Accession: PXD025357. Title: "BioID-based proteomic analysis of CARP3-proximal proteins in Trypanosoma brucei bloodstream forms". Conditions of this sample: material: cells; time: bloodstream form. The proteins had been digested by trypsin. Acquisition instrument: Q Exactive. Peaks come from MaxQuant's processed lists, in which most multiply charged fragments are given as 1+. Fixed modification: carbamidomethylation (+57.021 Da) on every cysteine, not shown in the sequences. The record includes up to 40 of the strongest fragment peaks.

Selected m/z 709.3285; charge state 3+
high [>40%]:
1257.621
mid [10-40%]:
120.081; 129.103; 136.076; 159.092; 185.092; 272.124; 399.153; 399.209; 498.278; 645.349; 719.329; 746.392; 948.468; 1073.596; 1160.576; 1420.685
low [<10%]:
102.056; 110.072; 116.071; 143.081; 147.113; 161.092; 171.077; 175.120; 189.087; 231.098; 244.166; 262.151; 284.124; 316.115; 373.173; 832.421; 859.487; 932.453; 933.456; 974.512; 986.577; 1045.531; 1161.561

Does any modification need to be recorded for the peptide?
No modifications to list.

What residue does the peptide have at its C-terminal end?
R, that is, arginine.

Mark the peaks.
175.120 is y1, 262.151 is y2, 399.209 is y3, 498.278 is y4, 645.349 is y5, 746.392 is y6, 859.487 is y7, 974.512 is y8, 1160.576 is y10, 1257.621 is y11, 1420.685 is y12, 189.087 is b2, 171.077 is b2-H2O, 272.124 is b3-H2O, 373.173 is b4-H2O, 161.092 is a2, 231.098 is internal TE, 284.124 is internal PGE, 316.115 is internal EAD, 399.153 is internal PGED, 102.056 is immonium E, 110.072 is immonium H, 120.081 is immonium F, 136.076 is immonium Y

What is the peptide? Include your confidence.
STTTEADYPGEDLTFVHSR (0.99)

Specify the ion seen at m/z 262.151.
You are looking at y2 at m/z 262.151, which corresponds to the last 2 residues (SR), charge 1+.

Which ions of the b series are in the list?
b2.

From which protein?
Calpain, putative cysteine peptidase, Clan CA, family C2, putative (TB927.1.2120, Q4GZ09), residues 605 to 623.

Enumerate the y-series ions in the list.
y1, y2, y3, y4, y5, y6, y7, y8, y10, y11 and y12.